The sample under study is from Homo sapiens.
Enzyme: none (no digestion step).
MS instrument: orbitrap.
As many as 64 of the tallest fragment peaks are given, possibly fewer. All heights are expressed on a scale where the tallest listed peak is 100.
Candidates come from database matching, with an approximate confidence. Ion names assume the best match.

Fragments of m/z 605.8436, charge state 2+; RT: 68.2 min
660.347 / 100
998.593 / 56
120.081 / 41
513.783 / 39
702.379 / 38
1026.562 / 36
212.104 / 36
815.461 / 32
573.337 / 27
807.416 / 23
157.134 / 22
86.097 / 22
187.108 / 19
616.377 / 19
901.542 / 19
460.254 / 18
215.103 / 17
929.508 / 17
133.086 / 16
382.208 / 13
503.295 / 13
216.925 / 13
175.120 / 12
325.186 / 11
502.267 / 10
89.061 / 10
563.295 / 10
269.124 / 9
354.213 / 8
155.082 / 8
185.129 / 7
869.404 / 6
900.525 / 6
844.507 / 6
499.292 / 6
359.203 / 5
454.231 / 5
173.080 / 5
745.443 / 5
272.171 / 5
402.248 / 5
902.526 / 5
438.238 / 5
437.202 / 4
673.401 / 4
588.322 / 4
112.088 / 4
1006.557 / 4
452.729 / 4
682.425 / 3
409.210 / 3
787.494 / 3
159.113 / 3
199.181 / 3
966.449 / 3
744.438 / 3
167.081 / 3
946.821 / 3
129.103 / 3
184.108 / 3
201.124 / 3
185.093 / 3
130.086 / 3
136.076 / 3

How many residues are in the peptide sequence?
Residues: 11.

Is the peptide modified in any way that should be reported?
The answer is no.

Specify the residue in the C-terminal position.
That is arginine (R).

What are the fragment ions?
86.097 imm L/I; 112.088 imm R-NH3; 157.134 a2; 175.120 y1; 185.129 b2; 272.171 y2; 325.186 internal-LPN; 359.203 y3; 454.231 internal-PNIE; 460.254 y4; 513.783 y9 2+; 573.337 y5; 702.379 y6; 815.461 y7; 929.508 y8; 1026.562 y9

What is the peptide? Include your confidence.
ALPNIELTSPR
Confidence in the match: 99%

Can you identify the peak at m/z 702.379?
Ion: y6. m/z: 702.379. Corresponds to the last 6 residues (ELTSPR), charge 1+.

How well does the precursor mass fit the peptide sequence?
Calculated m/z 605.8431 implies an error of +0.8 ppm.

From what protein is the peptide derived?
Monoacylglycerol lipase ABHD2 (ABHD2, P08910), residues 165 to 175.

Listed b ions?
b2.